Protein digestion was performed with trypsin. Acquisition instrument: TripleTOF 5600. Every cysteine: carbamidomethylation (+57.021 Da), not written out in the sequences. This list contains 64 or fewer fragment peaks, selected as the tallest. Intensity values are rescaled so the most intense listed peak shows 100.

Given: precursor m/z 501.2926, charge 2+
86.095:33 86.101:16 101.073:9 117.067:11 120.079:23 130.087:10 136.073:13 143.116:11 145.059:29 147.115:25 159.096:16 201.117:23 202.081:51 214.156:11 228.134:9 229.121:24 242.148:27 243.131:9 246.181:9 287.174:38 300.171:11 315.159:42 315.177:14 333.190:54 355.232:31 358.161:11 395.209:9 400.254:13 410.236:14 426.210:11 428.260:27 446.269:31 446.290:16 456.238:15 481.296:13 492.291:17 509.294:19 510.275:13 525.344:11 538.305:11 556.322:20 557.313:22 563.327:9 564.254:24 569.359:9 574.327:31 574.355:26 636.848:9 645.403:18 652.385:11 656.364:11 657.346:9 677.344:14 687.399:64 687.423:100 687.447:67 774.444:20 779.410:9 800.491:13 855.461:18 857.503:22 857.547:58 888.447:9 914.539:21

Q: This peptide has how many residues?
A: It has 9 residues.

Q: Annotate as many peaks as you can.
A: Imm-L/I (86.095), a2 (117.067), y1-17 (130.087), b2 (145.059), y1 (147.115), b3 (202.081), int(GGL) (228.134), b4 (315.159), y2-18 (315.177), y2 (333.190), int(LLQ) (355.232), b5-18 (410.236), y3-18 (428.260), y3 (446.269), precursor-18^2 (492.291), y4-18 (556.322), y4-17 (557.313), y4 (574.327), y5 (687.423), y6 (800.491), b8 (855.461), y7 (857.503), y8 (914.539)

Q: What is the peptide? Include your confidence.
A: {"SGGLLQLWK": "firm"}